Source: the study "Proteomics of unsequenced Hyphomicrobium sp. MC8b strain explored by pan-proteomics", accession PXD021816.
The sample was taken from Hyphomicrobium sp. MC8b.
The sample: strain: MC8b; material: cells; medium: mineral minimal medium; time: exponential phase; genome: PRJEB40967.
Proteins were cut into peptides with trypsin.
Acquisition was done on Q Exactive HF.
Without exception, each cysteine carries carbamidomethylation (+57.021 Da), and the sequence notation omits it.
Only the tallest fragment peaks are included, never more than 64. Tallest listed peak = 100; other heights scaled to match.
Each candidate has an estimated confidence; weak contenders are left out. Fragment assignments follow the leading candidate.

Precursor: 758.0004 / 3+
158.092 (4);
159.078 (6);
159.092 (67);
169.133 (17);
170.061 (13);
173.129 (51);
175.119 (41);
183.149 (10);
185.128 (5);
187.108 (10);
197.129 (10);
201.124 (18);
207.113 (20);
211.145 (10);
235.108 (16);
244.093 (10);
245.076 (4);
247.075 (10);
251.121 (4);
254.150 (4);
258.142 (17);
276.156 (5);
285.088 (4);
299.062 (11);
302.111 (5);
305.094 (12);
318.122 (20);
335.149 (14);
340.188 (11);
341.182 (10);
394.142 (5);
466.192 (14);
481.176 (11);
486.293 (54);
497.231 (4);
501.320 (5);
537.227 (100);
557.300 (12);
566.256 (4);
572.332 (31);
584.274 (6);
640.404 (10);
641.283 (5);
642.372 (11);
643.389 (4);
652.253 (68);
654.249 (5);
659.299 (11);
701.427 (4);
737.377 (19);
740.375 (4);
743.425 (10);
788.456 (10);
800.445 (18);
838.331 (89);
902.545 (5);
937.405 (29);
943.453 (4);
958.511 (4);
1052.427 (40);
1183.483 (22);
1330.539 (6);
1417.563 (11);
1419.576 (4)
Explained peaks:
175.12 y1+ +R
335.15 y2+ +C
466.19 y3+ +M
537.23 y4+ +A
652.25 y5+ +D
838.33 y6+ +W
937.41 y7+ +V
1052.43 y8+ +D
1183.48 y9+ +M
1330.54 y10+ +F
1417.56 y11+ +S
201.12 b2+ +SI
258.14 b3+ +G
659.30 b8+
158.09 y1-NH3+
318.12 y2-NH3+
497.23 b6-H2O+
584.27 b7-H2O+
641.28 b8-H2O+
173.13 a2+
159.08 internal-AS
169.13 internal-PV-CO
187.11 internal-VS
197.13 internal-PV
207.11 internal-SF-CO
235.11 internal-SF
244.09 internal-GAD
247.08 internal-MD
254.15 internal-GPV
302.11 internal-WD
341.18 internal-SGPV
394.14 internal-FMD
481.18 internal-SFMD
159.09 immonium W
ID: SIGADASGPVSFMDVWDAMCR (0.99)
Molecular formula: C96H146N26O32S3 | Error: +1.5 ppm | Bonds covered: 14 of 20 | Protein match: Vitamin B12-dependent ribonucleotide reductase (SAMN04488557_2751, A0A1I7NQ34) | Observed mass: 2270.979 Da